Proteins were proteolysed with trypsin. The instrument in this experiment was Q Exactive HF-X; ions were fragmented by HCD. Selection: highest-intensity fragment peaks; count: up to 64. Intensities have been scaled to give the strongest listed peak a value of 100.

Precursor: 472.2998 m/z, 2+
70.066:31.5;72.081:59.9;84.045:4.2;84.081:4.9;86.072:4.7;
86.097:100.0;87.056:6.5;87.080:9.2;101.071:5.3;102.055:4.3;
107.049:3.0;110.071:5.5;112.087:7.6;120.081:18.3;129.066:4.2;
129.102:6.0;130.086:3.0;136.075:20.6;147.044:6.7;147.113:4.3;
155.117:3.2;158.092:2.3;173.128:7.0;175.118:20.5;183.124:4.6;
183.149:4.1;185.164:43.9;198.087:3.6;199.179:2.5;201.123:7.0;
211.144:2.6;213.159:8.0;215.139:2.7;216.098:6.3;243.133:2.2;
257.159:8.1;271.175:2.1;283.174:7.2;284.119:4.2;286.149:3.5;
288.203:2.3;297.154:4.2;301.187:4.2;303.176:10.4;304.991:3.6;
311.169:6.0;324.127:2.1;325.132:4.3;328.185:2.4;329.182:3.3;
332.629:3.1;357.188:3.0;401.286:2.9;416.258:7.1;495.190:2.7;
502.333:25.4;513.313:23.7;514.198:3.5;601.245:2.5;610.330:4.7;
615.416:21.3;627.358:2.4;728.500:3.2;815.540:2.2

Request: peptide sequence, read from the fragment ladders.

Given a precursor m/z of 472.2998 and a charge of 2+, the neutral mass equals 942.585 Da.

The y-ion series, read from the C-terminus, with a start of 19.018 (water plus a proton):
y1 175.118: +156.100 = R
y2 288.203: +113.085 = L/I
y3 401.286: +113.083 = L/I
y4 502.333: +101.047 = T
y5 615.416: +113.083 = L/I
y6 728.500: +113.084 = L/I
y7 815.540: +87.040 = S
From the last y ion to the intact peptide (MH+): 128.05 = a gap, perhaps Q, or A + G

For the b series, read from the N-terminus and start from a proton (1.007):
b? 129.066: +128.059 = a gap, perhaps Q, or A + G
b? 216.098: +87.032 = S
b? 329.182: +113.084 = L/I

Sequence with mass gaps: <128.059>SLLTLLR. L = Leu or Ile.

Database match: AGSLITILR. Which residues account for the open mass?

AG weighs 128.059, for the gap of 128.059.
Whole peptide: calculated 942.586 Da, measured 942.585.

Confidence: near certain
What each peak is: 175.118 (y1), 288.203 (y2), 401.286 (y3), 502.333 (y4), 615.416 (y5), 728.500 (y6), 815.540 (y7), 129.066 (b2), 216.098 (b3), 329.182 (b4), 158.092 (y1-NH3), 271.175 (y2-NH3), 198.087 (b3-H2O), 311.169 (b4-H2O), 101.071 (a2), 301.187 (a4), 86.097 (imm L/I), 112.087 (imm R-NH3)